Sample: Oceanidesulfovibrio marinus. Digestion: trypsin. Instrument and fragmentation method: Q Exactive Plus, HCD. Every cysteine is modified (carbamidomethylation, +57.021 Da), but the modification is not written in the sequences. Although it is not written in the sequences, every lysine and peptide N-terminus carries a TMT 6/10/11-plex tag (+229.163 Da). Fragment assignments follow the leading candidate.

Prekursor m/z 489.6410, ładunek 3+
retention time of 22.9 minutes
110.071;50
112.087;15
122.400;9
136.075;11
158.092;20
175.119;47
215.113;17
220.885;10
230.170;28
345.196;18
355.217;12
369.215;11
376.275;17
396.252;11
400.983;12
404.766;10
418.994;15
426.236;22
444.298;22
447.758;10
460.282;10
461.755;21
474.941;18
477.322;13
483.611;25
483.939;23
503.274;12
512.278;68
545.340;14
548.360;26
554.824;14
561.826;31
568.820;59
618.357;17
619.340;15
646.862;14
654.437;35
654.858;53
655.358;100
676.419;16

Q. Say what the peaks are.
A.
ion	m/z
y(1) +K	376.275
y(2) +T	477.322
y(3) +A	548.360
y(4) +Q	676.419
b(2) +TL	444.298
b(4) +PL	654.437
b(5)++ +H	396.252
b(6)++ +Q	460.282
imm. H	110.071
tag ion	230.170

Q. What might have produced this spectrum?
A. TLPLHQATK [99%]

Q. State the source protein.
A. IclR family transcriptional regulator (DQK91_15270, A0A6P1ZGS5), residues 189 to 197.